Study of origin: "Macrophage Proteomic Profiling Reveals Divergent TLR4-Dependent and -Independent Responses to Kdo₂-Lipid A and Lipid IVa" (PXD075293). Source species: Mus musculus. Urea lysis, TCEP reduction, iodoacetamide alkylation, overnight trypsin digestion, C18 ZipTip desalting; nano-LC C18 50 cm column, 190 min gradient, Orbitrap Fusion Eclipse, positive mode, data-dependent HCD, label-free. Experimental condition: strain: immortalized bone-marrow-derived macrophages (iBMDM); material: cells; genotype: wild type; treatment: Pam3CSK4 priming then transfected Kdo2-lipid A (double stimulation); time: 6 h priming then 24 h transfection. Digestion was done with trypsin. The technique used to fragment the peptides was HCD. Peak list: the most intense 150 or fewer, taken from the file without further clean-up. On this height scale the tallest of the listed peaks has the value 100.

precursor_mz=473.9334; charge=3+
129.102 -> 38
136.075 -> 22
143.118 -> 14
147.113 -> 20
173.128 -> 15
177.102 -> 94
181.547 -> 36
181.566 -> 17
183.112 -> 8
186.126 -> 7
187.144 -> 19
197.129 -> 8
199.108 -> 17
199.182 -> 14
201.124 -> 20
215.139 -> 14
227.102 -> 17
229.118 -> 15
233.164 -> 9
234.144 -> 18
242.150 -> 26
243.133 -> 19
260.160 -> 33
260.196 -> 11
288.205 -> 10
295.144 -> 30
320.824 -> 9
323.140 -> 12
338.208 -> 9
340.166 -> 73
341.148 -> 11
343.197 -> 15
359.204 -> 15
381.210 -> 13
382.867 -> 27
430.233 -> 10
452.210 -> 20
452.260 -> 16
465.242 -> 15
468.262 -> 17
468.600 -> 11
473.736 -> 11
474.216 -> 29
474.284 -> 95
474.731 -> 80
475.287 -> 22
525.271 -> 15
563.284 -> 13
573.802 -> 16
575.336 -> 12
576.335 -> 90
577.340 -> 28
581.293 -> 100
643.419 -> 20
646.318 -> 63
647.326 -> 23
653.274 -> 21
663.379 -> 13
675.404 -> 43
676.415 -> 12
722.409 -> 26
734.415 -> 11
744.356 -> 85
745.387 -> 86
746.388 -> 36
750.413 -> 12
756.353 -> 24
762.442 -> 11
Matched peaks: 147.113 y1 +K | 260.196 y2 +L | 576.335 y5 +TTN | 675.404 y6 +V | 338.208 y6^2+ | 186.126 b2 +KG | 646.318 b6 | 745.387 b7 +V | 129.102 y1-H2O | 468.262 parent-NH3^3+ | 430.233 internal TTNL | 468.600 parent-NH3^3+ iso1 | 577.340 y5 iso1 | 647.326 b6 iso1 | 746.388 b7 iso1
Proposed sequence: KGPFTDVVTTNLK [high]
PTMs: none; Elemental formula: C64H106N16O20; Backbone bonds with an ion: 6 of 12; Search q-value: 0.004; Species: Mus musculus; Observed mass: 1418.778 Da; Order taken from the database: K1-G2, P3-D6, T9-N11